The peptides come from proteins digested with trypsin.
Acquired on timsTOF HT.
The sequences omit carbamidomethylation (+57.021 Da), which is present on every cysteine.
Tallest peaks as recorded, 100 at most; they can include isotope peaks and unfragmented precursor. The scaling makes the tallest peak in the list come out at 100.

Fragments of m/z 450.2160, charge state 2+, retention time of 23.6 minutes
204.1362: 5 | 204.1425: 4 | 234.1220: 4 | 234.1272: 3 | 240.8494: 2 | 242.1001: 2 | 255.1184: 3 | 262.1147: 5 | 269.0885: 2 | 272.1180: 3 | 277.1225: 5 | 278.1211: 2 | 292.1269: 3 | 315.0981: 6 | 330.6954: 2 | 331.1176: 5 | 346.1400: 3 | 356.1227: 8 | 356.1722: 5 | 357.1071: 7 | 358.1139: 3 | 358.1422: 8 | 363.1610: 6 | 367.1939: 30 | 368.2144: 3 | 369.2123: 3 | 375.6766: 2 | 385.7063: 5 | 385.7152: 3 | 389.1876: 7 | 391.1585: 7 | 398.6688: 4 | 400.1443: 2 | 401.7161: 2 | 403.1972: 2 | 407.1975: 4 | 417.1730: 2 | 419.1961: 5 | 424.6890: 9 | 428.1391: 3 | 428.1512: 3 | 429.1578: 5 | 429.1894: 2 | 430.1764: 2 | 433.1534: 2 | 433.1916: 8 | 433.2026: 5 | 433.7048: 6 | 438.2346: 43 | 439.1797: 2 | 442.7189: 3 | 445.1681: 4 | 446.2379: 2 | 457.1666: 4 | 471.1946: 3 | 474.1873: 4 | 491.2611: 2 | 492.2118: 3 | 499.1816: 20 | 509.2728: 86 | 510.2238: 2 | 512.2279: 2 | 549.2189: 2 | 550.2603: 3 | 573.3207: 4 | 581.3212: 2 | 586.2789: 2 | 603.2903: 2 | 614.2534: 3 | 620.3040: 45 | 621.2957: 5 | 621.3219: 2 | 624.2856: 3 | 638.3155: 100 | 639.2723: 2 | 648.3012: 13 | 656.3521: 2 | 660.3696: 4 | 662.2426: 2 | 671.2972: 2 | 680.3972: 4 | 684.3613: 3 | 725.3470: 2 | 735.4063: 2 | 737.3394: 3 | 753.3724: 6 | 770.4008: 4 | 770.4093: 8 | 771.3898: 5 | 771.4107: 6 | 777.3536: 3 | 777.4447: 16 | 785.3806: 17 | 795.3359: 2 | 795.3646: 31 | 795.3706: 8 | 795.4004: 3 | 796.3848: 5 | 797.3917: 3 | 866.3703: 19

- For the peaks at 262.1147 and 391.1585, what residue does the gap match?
  Delta = 129.0438; match: glutamate (E) (residue mass 129.0426).

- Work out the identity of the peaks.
  204.1362 is y2+; 234.1220 is a2+; 262.1147 is b2+; 292.1269 is internal AYG; 363.1610 is a3+; 367.1939 is y3+; 391.1585 is b3+; 438.2346 is y4+; 445.1681 is b4-NH3+; 509.2728 is y5+; 620.3040 is y6-H2O+; 621.2957 is y6-NH3+; 638.3155 is y6+; 785.3806 is y7+

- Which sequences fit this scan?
  NFEAAYGK
Certainty: firm, 99%

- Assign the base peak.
  Ion y6+ is the peak at m/z 638.3155: the last 6 residues (EAAYGK), charge 1+.